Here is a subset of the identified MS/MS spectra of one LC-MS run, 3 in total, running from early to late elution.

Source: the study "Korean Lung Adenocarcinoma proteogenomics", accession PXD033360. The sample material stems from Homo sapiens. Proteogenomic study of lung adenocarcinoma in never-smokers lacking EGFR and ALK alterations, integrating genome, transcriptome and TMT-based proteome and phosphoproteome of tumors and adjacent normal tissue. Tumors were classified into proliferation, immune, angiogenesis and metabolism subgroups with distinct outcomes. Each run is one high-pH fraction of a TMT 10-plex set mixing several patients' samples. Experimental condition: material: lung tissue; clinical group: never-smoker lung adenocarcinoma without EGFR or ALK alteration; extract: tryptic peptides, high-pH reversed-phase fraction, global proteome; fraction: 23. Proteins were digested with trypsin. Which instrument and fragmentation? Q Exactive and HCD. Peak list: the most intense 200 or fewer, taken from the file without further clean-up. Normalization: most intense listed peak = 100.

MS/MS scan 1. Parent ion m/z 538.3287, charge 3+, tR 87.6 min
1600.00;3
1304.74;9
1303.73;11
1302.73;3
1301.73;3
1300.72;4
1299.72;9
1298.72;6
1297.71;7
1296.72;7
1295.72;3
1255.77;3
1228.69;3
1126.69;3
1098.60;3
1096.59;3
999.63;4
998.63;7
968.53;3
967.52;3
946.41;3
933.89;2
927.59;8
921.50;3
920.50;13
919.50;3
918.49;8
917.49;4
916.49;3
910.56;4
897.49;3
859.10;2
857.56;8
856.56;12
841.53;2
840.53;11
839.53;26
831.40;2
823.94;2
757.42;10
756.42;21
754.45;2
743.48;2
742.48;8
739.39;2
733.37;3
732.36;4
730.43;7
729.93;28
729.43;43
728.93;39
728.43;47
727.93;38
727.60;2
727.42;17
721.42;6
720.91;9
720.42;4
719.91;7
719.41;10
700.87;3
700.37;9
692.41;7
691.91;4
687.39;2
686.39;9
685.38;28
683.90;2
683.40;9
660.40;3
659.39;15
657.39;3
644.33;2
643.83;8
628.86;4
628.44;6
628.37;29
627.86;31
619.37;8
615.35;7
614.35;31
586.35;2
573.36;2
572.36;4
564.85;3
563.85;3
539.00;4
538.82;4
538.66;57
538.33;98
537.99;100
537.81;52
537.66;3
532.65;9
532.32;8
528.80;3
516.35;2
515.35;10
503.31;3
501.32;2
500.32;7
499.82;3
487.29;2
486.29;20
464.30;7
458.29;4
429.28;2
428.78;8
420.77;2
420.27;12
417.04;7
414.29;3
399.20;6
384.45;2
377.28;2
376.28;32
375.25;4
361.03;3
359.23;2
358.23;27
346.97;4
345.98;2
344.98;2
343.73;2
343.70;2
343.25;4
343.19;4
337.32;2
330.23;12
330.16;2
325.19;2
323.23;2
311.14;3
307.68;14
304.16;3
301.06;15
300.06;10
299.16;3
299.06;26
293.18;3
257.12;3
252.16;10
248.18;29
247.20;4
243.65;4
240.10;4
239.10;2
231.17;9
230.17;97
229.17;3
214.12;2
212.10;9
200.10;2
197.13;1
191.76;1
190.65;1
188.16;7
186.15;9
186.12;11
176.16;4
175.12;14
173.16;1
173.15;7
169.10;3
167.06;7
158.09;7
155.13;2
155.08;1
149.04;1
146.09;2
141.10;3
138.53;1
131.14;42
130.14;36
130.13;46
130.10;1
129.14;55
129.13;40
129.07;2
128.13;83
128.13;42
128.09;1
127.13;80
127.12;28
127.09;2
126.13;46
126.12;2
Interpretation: (tmt)-QQQAAPNLRK(tmt) as its M+1 isotope 99%
Molecular formula: C64[13C]8H124N20[15N]2O19
Backbone bonds with an ion: 7 of 9
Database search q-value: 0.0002
Species: Homo sapiens
Peak annotations: 376.28 = y1, 323.23 = y3++, 856.56 = y5, 428.78 = y5++, 927.59 = y6, 464.30 = y6++, 998.63 = y7, 499.82 = y7++, 1126.69 = y8, 563.85 = y8++, 358.23 = b1, 486.29 = b2, 614.35 = b3, 685.38 = b4, 756.42 = b5, 967.52 = b7, 515.35 = y2-NH3, 628.44 = y3-NH3, 742.48 = y4-NH3, 839.53 = y5-NH3, 420.27 = y5-NH3++, 910.56 = y6-NH3, 619.37 = y9-NH3++, 739.39 = b5-NH3, 330.23 = a1, 458.29 = a2, 586.35 = a3, 657.39 = a4, 728.43 = a5, 532.32 = prec-NH3+++, 537.99 = prec+++, 325.19 = PNL internal, 399.20 = QQAA internal, 230.17 = cleaved tag, 126.12 = reporter ion, 126.13 = reporter ion, 127.12 = reporter ion, 127.13 = reporter ion, 128.13 = reporter ion, 128.13 = reporter ion, 129.13 = reporter ion, 129.14 = reporter ion, 130.13 = reporter ion, 130.14 = reporter ion, 131.14 = reporter ion, 231.17 = cleaved tag 13C, 359.23 = b1 13C, 377.28 = y1 13C, 420.77 = y5-NH3++ 13C, 429.28 = y5++ 13C, 487.29 = b2 13C, 500.32 = y7++ 13C, 516.35 = y2-NH3 13C, 532.65 = prec-NH3+++ 13C, 538.33 = prec+++ 13C, 538.66 = prec+++ 13C2, 539.00 = prec+++ 13C3, 615.35 = b3 13C, 686.39 = b4 13C, 687.39 = b4 13C2, 729.43 = a5 13C, 730.43 = a5 13C2, 743.48 = y4-NH3 13C, 757.42 = b5 13C, 840.53 = y5-NH3 13C, 841.53 = y5-NH3 13C2, 857.56 = y5 13C, 968.53 = b7 13C, 999.63 = y7 13C

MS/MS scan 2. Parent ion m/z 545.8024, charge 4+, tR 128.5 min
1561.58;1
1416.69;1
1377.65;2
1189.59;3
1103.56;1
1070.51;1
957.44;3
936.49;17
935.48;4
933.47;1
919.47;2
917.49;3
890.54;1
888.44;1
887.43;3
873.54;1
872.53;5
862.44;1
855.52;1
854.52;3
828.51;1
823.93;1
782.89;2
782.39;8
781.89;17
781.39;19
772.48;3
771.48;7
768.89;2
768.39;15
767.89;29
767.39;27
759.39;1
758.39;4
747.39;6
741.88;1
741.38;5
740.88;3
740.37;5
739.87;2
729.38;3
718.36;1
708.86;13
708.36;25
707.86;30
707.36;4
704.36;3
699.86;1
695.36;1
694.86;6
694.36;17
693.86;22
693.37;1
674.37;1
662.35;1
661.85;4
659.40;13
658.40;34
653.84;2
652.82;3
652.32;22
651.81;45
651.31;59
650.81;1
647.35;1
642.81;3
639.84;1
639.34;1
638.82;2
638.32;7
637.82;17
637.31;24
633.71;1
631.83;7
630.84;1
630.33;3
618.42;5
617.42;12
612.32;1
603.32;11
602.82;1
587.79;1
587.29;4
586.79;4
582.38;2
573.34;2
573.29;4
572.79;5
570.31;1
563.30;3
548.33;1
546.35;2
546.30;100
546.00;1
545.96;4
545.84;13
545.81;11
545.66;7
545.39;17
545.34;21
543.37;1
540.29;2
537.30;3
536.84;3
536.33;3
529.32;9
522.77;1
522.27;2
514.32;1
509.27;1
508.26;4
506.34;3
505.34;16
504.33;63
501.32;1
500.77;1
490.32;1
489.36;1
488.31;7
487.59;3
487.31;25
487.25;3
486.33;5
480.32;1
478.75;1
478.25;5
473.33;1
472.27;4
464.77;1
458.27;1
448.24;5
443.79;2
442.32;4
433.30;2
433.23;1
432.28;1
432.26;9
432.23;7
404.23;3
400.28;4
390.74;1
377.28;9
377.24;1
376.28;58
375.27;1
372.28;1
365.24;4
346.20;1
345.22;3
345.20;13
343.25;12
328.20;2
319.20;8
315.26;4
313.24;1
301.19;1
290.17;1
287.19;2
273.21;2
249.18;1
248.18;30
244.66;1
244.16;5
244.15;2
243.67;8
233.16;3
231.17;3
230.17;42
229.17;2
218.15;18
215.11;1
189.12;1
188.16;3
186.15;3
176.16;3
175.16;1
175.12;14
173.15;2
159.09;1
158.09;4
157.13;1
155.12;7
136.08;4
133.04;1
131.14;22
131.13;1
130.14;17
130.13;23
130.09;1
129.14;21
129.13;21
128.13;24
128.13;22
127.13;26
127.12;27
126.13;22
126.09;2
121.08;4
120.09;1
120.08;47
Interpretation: (tmt)-DSPTQEREELFIQK(tmt) as its M+2 isotope 99%
Molecular formula: C90[13C]8H158N22[15N]2O31
Backbone bonds with an ion: 12 of 13
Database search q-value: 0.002
Species: Homo sapiens
Peak annotations: 376.28 = y1, 504.33 = y2, 617.42 = y3, 917.49 = y13++, 345.20 = b1, 432.23 = b2, 630.33 = b4, 758.39 = b5, 887.43 = b6, 522.27 = b7++, 586.79 = b8++, 651.31 = b9++, 707.86 = b10++, 781.39 = b11++, 486.33 = y2-H2O, 487.31 = y2-NH3, 244.16 = y2-NH3++, 612.32 = b4-H2O, 740.37 = b5-H2O, 404.23 = a2, 120.08 = immonium F, 230.17 = cleaved tag, 126.13 = reporter ion, 127.12 = reporter ion, 127.13 = reporter ion, 128.13 = reporter ion, 128.13 = reporter ion, 129.13 = reporter ion, 129.14 = reporter ion, 130.13 = reporter ion, 130.14 = reporter ion, 131.13 = reporter ion, 131.14 = reporter ion, 121.08 = immonium F 13C, 231.17 = cleaved tag 13C, 244.66 = y2-NH3++ 13C, 346.20 = b1 13C, 377.28 = y1 13C, 433.23 = b2 13C, 488.31 = y2-NH3 13C, 505.34 = y2 13C, 506.34 = y2 13C2, 522.77 = b7++ 13C, 587.29 = b8++ 13C, 587.79 = b8++ 13C2, 618.42 = y3 13C, 651.81 = b9++ 13C, 652.32 = b9++ 13C2, 652.82 = b9++ 13C3, 708.36 = b10++ 13C, 708.86 = b10++ 13C2, 741.38 = b5-H2O 13C, 759.39 = b5 13C, 781.89 = b11++ 13C, 782.39 = b11++ 13C2, 782.89 = b11++ 13C3, 888.44 = b6 13C

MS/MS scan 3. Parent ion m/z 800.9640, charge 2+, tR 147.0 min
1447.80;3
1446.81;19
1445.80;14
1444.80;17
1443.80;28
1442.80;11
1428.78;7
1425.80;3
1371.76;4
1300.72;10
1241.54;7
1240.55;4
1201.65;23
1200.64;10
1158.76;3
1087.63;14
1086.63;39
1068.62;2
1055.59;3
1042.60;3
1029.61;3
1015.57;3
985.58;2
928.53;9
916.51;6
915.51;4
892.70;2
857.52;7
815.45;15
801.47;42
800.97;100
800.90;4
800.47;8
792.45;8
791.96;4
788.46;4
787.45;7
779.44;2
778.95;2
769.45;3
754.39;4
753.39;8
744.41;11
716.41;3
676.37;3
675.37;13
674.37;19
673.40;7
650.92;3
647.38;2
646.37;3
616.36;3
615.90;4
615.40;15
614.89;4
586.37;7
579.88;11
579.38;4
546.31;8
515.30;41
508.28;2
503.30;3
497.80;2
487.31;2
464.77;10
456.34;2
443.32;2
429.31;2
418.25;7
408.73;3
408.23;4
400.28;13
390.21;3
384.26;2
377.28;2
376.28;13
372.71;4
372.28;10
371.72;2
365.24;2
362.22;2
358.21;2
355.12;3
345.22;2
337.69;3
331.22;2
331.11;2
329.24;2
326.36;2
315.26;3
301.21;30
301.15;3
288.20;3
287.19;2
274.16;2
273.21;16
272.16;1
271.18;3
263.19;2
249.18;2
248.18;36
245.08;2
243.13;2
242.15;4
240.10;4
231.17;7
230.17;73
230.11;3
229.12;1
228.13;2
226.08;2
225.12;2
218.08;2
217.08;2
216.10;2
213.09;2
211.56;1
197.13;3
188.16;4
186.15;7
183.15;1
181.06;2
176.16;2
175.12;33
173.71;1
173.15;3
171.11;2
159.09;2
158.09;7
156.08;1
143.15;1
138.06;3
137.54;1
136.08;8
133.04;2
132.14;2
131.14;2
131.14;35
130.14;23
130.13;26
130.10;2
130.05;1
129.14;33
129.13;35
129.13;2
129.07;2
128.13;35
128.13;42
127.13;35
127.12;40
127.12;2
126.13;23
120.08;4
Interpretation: (tmt)-AVN(deam)TQALSGAGILR 99%
Molecular formula: C66[13C]4H122N19[15N]O22
Backbone bonds with an ion: 11 of 13
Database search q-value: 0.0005
Species: Homo sapiens
Peak annotations: 175.12 = y1, 288.20 = y2, 586.37 = y6, 673.40 = y7, 857.52 = y9, 985.58 = y10, 1086.63 = y11, 1201.65 = y12, 1300.72 = y13, 301.21 = b1, 400.28 = b2, 515.30 = b3, 616.36 = b4, 744.41 = b5, 815.45 = b6, 928.53 = b7, 1015.57 = b8, 1200.64 = b11, 158.09 = y1-NH3, 271.18 = y2-NH3, 384.26 = y3-NH3, 1068.62 = y11-H2O, 273.21 = a1, 372.28 = a2, 487.31 = a3, 716.41 = a5, 787.45 = a6, 791.96 = prec-H2O++, 792.45 = prec-NH3++, 800.97 = prec++, 129.07 = GA internal, 171.11 = GI internal, 216.10 = SGA internal, 217.08 = N(deam)T internal, 230.11 = TQ internal, 242.15 = AGI internal, 272.16 = ALS internal, 301.15 = TQA internal, 230.17 = cleaved tag, 126.13 = reporter ion, 127.12 = reporter ion, 127.12 = reporter ion, 127.13 = reporter ion, 128.13 = reporter ion, 128.13 = reporter ion, 129.13 = reporter ion, 129.13 = reporter ion, 129.14 = reporter ion, 130.13 = reporter ion, 130.14 = reporter ion, 131.14 = reporter ion, 131.14 = reporter ion, 132.14 = reporter ion 13C, 231.17 = cleaved tag 13C, 788.46 = a6 13C, 801.47 = prec++ 13C, 1087.63 = y11 13C